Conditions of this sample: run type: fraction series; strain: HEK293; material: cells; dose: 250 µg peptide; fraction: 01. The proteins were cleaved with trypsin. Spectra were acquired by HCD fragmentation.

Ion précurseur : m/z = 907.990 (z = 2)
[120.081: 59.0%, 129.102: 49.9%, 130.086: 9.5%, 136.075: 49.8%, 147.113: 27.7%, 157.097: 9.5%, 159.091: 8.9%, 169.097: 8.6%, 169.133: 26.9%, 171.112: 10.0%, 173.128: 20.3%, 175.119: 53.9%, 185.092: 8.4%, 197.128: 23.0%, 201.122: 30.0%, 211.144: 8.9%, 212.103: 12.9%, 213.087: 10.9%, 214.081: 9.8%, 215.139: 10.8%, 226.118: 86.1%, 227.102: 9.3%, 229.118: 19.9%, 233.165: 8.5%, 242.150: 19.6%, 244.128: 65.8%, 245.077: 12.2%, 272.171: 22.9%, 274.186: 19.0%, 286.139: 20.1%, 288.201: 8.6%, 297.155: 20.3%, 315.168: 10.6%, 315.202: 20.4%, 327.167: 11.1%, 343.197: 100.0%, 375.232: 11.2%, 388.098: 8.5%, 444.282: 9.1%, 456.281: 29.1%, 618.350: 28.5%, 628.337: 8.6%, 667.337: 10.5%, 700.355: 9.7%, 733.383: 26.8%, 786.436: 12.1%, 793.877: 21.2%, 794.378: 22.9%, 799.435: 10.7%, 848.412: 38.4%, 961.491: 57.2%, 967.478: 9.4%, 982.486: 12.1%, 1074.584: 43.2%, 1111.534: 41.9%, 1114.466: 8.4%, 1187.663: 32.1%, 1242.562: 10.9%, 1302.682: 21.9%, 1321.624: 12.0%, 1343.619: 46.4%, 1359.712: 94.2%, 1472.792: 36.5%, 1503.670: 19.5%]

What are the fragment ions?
[(175.119, "y1 +R"), (274.186, "y2 +V"), (375.232, "y3 +T"), (618.350, "y5 +KD"), (733.383, "y6 +D"), (848.412, "y7 +D"), (961.491, "y8 +I"), (1074.584, "y9 +L"), (1187.663, "y10 +L"), (1302.682, "y11 +D"), (1359.712, "y12 +G"), (1472.792, "y13 +L"), (786.436, "y14++ +V"), (244.128, "b2 +(carb)-TV"), (343.197, "b3 +V"), (456.281, "b4 +L"), (628.337, "b6 +GD"), (226.118, "b2-H2O"), (315.202, "a3"), (171.112, "internal LG"), (173.128, "internal TV-CO"), (201.122, "internal TV"), (229.118, "internal DL"), (286.139, "internal LGD")]

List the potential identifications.
(carb)-TVVLGDLLIDDKDTVR
Estimated confidence: confident, 99%

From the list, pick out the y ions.
y1, y2, y3, y5, y6, y7, y8, y9, y10, y11, y12, y13 and y14.

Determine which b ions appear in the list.
b2, b3, b4 and b6.